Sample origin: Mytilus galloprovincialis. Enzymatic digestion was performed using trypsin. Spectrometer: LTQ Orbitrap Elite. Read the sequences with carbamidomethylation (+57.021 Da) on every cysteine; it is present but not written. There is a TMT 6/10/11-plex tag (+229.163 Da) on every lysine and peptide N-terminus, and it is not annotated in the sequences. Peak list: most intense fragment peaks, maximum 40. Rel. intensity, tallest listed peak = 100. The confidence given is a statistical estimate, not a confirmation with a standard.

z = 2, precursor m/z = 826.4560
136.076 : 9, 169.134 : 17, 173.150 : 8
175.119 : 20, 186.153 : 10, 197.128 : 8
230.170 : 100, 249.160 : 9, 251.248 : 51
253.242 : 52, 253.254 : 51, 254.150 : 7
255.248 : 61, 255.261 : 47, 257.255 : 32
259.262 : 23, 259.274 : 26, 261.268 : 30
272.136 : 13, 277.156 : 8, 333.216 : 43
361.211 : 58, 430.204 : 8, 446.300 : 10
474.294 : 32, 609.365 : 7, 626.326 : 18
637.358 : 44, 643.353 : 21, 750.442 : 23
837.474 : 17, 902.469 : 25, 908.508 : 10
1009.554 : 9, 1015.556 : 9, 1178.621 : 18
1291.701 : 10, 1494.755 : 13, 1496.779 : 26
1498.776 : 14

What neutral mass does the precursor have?
1650.897 Da [(m/z − 1.00728) × 2].

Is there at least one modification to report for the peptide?
The answer is no.

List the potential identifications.
- MIYISATPVGTNR (confidence 99%)

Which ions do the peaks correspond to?
  175.12 y1
  643.35 y6
  902.47 y9
  1015.56 y10
  1178.62 y11
  1291.70 y12
  361.21 b1
  474.29 b2
  637.36 b3
  750.44 b4
  837.47 b5
  908.51 b6
  1009.55 b7
  272.14 y2-NH3
  430.20 y4-NH3
  626.33 y6-NH3
  333.22 a1
  446.30 a2
  609.37 a3
  169.13 internal-PV-CO
  197.13 internal-PV
  249.16 internal-IY-CO
  254.15 internal-PVG
  277.16 internal-IY
  136.08 imm Y
  230.17 cleaved tag